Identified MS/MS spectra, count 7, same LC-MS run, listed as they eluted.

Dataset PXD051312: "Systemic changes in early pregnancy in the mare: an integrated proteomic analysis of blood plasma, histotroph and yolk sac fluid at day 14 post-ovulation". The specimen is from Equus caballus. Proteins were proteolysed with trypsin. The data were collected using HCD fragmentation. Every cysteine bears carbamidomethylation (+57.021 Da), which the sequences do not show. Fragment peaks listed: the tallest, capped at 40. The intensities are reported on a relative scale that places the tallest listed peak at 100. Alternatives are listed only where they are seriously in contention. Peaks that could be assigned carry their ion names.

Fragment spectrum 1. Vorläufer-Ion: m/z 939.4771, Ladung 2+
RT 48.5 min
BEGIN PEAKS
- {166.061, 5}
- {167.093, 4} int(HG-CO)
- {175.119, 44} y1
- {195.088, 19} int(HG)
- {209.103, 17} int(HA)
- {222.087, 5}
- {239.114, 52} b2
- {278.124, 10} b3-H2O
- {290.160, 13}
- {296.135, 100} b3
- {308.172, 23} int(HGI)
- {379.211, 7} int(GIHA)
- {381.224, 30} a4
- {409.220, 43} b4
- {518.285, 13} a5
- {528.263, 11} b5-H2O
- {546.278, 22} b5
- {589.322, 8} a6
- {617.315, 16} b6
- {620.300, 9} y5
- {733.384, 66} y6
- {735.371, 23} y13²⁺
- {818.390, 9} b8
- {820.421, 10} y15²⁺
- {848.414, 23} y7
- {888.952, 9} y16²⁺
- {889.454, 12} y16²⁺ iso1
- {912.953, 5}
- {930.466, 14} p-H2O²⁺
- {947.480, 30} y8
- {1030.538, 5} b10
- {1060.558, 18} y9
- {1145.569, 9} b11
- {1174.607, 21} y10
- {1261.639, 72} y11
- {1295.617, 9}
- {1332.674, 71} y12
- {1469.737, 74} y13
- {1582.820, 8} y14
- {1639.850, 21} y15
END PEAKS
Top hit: THGIHASNIVDLTQTDR
Certainty: 0.99
Cleavages seen: 13 of 16
Observed mass: 1876.940 Da
Residues whose order the peaks leave open: T13-D16

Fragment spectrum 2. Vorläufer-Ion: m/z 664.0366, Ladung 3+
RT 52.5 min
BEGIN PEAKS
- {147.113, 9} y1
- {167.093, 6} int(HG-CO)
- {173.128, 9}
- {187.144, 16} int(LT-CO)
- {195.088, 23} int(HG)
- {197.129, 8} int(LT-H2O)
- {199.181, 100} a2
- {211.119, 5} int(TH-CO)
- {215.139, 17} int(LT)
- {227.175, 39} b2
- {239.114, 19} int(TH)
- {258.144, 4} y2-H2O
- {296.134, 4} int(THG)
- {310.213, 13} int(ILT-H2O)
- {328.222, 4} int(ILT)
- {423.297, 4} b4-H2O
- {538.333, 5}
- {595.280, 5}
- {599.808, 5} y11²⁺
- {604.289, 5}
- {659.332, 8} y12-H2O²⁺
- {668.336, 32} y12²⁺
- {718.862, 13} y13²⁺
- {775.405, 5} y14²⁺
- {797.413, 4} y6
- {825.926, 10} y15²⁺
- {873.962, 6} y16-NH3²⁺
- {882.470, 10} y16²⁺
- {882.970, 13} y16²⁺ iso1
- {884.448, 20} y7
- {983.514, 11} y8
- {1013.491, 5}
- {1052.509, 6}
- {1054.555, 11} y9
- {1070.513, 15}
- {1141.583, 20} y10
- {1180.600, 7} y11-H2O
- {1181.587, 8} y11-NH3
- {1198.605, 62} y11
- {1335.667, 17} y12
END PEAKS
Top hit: LILTLTHGSAVSTRTYEK
Certainty: 0.99
Cleavages seen: 12 of 17
Source protein: Heart-type fatty acid-binding protein (FABP3, Q9XSI5)
Observed mass: 1989.088 Da
Residues whose order the peaks leave open: T13-E17

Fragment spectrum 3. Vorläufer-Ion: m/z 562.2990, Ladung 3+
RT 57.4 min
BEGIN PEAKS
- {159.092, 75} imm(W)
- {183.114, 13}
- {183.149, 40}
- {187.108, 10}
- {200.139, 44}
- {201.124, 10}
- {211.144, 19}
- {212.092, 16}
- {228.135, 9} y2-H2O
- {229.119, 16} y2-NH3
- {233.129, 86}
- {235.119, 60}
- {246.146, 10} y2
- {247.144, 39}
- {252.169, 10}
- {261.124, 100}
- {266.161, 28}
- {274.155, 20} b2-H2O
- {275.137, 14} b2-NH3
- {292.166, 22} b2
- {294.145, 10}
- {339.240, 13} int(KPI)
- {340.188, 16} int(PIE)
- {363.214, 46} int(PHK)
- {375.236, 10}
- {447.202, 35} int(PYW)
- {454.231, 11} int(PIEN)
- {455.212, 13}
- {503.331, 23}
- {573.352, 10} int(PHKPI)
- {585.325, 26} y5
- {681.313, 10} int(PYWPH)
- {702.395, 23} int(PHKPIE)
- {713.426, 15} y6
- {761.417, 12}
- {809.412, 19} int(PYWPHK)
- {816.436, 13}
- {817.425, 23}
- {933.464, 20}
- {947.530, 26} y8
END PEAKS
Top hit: KYPYWPHKPIENL
Certainty: 0.90
Cleavages seen: 5 of 12
Source protein: ATP synthase peripheral stalk subunit d (ATP5PD, A0A9L0TAI0)
Observed mass: 1683.875 Da
Residues whose order the peaks leave open: K1-Y2, P3-W5, P6-H7, P9-E11, N12-L13

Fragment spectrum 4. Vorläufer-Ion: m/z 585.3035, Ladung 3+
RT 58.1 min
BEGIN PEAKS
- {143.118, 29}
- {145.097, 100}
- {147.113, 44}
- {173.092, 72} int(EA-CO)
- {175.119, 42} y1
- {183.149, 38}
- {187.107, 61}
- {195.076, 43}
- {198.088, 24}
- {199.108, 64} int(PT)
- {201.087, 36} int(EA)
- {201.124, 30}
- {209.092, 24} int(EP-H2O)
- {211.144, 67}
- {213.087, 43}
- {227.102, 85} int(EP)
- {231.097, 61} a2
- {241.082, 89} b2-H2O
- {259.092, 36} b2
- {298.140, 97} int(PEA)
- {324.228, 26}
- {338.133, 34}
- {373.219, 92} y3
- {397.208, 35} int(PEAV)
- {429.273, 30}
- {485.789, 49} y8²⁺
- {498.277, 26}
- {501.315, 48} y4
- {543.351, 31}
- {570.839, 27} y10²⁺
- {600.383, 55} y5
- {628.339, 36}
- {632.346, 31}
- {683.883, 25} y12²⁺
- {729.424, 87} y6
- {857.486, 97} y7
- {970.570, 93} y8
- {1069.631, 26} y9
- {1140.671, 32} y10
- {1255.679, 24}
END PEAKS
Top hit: EEEPEAVLQEVKPTR
Certainty: 0.99
Cleavages seen: 11 of 14
Source protein: Fatty acid synthase (FASN, F7DDN1)
Observed mass: 1752.889 Da
Residues whose order the peaks leave open: P4-E5, P13-T14

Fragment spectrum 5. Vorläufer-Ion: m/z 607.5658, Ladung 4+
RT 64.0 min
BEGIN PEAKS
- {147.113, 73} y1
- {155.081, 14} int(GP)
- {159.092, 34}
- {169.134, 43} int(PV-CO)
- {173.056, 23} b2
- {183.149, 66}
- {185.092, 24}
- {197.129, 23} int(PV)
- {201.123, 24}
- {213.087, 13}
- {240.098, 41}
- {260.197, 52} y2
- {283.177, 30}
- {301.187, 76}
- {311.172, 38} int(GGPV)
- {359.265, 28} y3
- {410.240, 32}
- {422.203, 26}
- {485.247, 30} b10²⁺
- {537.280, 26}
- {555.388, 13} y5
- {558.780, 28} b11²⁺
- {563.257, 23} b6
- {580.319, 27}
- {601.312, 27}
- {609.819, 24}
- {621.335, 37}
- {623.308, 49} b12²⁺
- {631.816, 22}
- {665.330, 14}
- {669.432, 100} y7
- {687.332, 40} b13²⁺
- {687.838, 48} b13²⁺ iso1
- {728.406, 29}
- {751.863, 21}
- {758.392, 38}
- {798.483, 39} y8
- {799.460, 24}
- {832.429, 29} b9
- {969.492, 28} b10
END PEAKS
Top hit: GDGPVHGVIHFEQQQEGGPVVLK
Certainty: 0.99
Cleavages seen: 13 of 22
Source protein: Superoxide dismutase [Cu-Zn] (SOD1, P00443)
Observed mass: 2426.234 Da
Residues whose order the peaks leave open: G1-D2, G3-H6, G7-I9, P19-V20

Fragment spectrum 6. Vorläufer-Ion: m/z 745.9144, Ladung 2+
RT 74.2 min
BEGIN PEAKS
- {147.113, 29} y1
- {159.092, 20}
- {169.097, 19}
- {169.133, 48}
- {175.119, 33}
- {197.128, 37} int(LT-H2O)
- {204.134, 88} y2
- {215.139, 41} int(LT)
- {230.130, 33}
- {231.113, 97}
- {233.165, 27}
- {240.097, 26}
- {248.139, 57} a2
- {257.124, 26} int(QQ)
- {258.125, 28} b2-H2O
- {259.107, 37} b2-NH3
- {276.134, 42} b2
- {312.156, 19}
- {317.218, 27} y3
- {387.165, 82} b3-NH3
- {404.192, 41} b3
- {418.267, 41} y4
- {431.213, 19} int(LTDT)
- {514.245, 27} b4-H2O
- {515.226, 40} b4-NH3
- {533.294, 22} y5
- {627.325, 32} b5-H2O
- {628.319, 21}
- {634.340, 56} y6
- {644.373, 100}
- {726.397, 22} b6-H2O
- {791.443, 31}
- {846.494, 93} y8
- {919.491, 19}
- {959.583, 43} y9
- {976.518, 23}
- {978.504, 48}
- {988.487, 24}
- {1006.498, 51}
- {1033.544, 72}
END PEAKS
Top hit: QFQQIVLTDTLGK
Certainty: 0.99
Cleavages seen: 10 of 12
Source protein: Cystathionine beta-synthase (LOC100146156, A0A9R8NCK6)
Observed mass: 1489.814 Da
Residues whose order the peaks leave open: Q1-F2, V6-L7

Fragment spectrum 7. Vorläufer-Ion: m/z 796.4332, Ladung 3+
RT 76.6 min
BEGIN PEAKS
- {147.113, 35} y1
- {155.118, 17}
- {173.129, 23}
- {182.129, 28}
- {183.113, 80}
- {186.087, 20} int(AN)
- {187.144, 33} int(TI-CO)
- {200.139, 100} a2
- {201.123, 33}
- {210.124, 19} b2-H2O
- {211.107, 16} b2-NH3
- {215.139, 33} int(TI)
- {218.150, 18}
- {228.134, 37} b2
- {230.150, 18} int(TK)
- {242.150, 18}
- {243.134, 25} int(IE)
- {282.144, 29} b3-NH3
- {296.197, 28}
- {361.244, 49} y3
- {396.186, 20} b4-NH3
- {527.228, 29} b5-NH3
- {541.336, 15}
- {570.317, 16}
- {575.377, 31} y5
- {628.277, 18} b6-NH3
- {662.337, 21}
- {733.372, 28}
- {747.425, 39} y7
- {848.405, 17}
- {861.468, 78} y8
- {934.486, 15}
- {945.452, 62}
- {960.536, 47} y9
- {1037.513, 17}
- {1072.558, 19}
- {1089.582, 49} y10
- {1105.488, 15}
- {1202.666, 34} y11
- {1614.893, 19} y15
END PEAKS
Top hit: QVANMTKPTTIIEVNGDTITIK
Certainty: 0.99
Cleavages seen: 10 of 21
Source protein: Fatty acid binding protein 3 (FABP3, F6Q6W4)
Observed mass: 2386.278 Da
Residues whose order the peaks leave open: Q1-V2, A3-K7, P8-I11, G16-D17, T18-I19, T20-I21